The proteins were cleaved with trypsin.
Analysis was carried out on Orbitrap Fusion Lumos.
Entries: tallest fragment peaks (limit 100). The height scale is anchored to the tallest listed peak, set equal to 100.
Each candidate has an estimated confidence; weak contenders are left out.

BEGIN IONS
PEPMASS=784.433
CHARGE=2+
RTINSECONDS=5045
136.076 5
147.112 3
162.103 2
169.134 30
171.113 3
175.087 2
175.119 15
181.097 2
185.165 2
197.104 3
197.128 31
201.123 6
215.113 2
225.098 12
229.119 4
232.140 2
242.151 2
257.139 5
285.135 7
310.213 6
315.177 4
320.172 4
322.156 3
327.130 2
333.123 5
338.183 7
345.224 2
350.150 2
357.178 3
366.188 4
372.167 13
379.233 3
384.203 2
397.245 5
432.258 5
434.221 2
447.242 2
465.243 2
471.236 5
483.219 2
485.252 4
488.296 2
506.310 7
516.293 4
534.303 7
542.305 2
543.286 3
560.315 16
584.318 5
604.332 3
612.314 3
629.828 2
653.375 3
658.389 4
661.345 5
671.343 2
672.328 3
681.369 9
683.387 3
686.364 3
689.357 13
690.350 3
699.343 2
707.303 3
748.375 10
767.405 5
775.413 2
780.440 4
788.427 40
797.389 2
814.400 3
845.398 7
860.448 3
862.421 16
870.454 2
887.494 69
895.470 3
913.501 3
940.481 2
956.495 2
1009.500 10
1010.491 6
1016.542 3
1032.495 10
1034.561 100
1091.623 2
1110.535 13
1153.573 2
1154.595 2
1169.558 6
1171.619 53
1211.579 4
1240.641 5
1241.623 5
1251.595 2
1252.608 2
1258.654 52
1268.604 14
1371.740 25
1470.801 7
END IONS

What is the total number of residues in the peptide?
Residues: 14.

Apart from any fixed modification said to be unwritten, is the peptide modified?
The answer is no.

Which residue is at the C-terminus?
Arginine, R.

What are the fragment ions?
175.119 = y1, 232.140 = y2, 345.224 = y3, 432.258 = y4, 560.315 = y5, 689.357 = y6, 788.427 = y7, 887.494 = y8, 1034.561 = y9, 1171.619 = y10, 1258.654 = y11, 629.828 = y11++, 1371.740 = y12, 1470.801 = y13, 197.128 = b2, 310.213 = b3, 397.245 = b4, 534.303 = b5, 681.369 = b6, 780.440 = b7, 215.113 = y2-NH3, 542.305 = y5-H2O, 543.286 = y5-NH3, 671.343 = y6-H2O, 672.328 = y6-NH3, 1154.595 = y10-NH3, 1240.641 = y11-H2O, 1241.623 = y11-NH3, 379.233 = b4-H2O, 516.293 = b5-H2O, 169.134 = a2, 506.310 = a5, 653.375 = a6, 171.113 = int(LG), 197.104 = int(SH-CO), 201.123 = int(LS), 225.098 = int(SH), 229.119 = int(VE), 257.139 = int(HF-CO), 285.135 = int(HF), 320.172 = int(LSH-H2O), 338.183 = int(LSH), 357.178 = int(VEQ), 372.167 = int(SHF), 384.203 = int(HFV), 471.236 = int(SHFV), 485.252 = int(LSHF)

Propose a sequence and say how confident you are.
PVLSHFVVEQSLGR (confidence 99%)

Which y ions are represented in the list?
y1, y2, y3, y4, y5, y6, y7, y8, y9, y10, y11, y12 and y13.

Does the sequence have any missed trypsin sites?
There are none.

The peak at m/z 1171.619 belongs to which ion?
m/z 1171.619 is due to y10, that is, the last 10 residues (HFVVEQSLGR), charge 1+.